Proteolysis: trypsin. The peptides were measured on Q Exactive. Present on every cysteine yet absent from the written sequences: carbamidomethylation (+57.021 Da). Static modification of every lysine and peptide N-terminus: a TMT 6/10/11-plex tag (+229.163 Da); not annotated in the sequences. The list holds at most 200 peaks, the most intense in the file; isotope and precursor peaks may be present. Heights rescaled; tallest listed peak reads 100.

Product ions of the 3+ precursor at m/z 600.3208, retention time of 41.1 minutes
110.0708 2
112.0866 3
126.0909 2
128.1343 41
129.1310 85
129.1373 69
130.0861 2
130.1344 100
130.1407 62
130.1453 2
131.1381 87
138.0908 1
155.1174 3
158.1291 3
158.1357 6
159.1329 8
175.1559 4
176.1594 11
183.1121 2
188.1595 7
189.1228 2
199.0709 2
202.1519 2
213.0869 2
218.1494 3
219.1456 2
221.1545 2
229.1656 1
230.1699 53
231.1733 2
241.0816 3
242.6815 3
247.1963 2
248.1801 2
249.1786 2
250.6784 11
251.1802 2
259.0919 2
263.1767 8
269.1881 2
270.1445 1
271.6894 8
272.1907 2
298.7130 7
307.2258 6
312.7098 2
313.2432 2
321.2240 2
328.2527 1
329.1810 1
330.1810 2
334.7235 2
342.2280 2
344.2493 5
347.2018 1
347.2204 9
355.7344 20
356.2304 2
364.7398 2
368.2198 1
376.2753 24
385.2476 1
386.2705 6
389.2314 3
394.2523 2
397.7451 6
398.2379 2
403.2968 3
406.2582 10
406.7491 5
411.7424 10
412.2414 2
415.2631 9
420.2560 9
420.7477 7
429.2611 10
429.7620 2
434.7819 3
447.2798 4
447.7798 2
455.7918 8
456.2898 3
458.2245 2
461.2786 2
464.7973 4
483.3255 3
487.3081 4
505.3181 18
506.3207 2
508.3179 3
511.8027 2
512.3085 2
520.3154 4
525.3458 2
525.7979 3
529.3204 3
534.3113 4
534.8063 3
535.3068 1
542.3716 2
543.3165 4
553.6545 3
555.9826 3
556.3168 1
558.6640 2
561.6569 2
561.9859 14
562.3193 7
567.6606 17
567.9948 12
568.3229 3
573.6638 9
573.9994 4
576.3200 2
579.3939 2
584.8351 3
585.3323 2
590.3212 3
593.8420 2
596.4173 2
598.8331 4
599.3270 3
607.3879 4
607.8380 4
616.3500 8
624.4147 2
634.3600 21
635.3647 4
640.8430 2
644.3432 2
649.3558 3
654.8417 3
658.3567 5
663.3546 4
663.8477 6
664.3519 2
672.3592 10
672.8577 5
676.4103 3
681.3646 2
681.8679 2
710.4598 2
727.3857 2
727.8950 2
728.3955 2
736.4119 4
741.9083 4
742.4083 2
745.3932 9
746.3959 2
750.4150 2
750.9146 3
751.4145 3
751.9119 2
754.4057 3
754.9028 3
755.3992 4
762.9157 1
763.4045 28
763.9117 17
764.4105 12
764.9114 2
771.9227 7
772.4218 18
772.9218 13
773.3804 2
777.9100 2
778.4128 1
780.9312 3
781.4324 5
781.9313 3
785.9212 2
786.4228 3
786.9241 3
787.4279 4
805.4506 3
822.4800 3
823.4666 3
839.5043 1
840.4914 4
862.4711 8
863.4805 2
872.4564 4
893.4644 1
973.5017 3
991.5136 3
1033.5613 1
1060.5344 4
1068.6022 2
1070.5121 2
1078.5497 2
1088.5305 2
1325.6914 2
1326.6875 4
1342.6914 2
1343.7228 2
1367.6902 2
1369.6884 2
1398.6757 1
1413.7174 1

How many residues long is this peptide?
10 residues in total.

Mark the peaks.
* 112.09 = imm(R-NH3)
* 128.13 = tag reporter
* 129.13 = tag reporter
* 129.14 = tag reporter
* 130.13 = tag reporter
* 130.14 = tag reporter
* 130.15 = tag reporter
* 131.14 = tag reporter
* 230.17 = cleaved tag
* 231.17 = cleaved tag 13C
* 263.18 = b2-NH3++
* 271.69 = b2++
* 272.19 = b2++ 13C
* 312.71 = b3-NH3++
* 321.22 = b3++
* 355.73 = b4-H3PO4++
* 376.28 = y1
* 386.27 = b1
* 420.26 = b5-H3PO4++
* 487.31 = y2-H2O
* 505.32 = y2
* 506.32 = y2 13C
* 525.35 = b2-NH3
* 534.31 = b7-H3PO4++
* 542.37 = b2
* 567.66 = precursor-H3PO4+++
* 567.99 = precursor-H3PO4+++ 13C
* 616.35 = y3-H2O
* 624.41 = b3-NH3
* 634.36 = y3
* 635.36 = y3 13C
* 658.36 = y9-H3PO4++
* 663.35 = b9-H3PO4++
* 710.46 = b4-H3PO4
* 745.39 = y4-H2O
* 746.40 = y4-H2O 13C
* 763.40 = y4
* 764.41 = y4 13C
* 839.50 = b5-H3PO4
* 862.47 = y5
* 863.48 = y5 13C
* 973.50 = y6-H2O
* 991.51 = y6
* 1060.53 = y7-H3PO4
* 1325.69 = b9-H3PO4

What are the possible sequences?
RRVS(+79.97)EVEEEK, 99%

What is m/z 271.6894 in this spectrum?
At m/z 271.6894: b2++, corresponding to the first 2 residues (RR), charge 2+.